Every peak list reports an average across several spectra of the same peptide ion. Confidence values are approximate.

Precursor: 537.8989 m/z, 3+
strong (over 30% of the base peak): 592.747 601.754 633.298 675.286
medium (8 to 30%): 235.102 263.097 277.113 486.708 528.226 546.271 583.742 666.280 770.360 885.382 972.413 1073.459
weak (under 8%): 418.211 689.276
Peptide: DFFETSDHSQWGR, 99%
Calculated monoisotopic mass: 1610.6750 Da
Intensity explained: 96%
Order not shown by the fragments: D1-F2, W11-R13
Peaks accounted for: 675.29 is y11++ | 601.75 is y10++ | 633.30 is y5 | 592.75 is y10-H2O++ | 235.10 is a2 | 770.36 is y6 | 972.41 is y8 | 486.71 is y8++ | 666.28 is y11-H2O++ | 885.38 is y7 | 546.27 is y4 | 528.23 is y9-H2O++ | 277.11 is internal-FE | 1073.46 is y9 | 263.10 is b2 | 418.21 is y3

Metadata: The material is from Zea mays. Acquired with CID fragmentation.